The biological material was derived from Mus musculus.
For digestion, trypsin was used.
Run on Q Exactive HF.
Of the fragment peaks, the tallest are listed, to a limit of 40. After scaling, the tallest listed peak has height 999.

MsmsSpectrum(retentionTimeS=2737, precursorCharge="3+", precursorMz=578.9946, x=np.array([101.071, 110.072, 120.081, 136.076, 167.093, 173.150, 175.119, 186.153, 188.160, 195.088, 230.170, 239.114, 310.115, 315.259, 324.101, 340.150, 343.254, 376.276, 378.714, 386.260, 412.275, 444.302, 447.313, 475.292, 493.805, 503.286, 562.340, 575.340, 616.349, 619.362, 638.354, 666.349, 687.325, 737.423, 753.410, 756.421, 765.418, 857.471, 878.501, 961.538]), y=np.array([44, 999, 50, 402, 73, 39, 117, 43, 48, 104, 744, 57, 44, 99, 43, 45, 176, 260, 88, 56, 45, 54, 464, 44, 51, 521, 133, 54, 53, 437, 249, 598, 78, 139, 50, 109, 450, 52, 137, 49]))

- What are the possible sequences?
  (tmt)-IC(cam)YVITHGDAK(tmt) (99%)

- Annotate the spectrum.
  imm H	110.072
imm Y	136.076
HG-CO internal	167.093
HG internal	195.088
intact tag	230.170
TH internal	239.114
HGD internal	310.115
a1	315.259
C(cam)Y internal	324.101
b1	343.254
y1	376.276
y5++	378.714
y2	447.313
a2	475.292
b2	503.286
y3	562.340
y4	619.362
a3	638.354
b3	666.349
a4	737.423
y5	756.421
b4	765.418
y6	857.471
b5	878.501
b6-H2O	961.538

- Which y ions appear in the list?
  y1, y2, y3, y4, y5 and y6.

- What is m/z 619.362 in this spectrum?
  The ion y4 accounts for m/z 619.362: the last 4 residues (GDAK), charge 1+.

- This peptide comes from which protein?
  Myosin regulatory light chain 11 (Myl11, P97457), residues 156 to 166 (other genes whose proteins hold it: 1).

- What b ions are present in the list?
  b1, b2, b3, b4 and b5.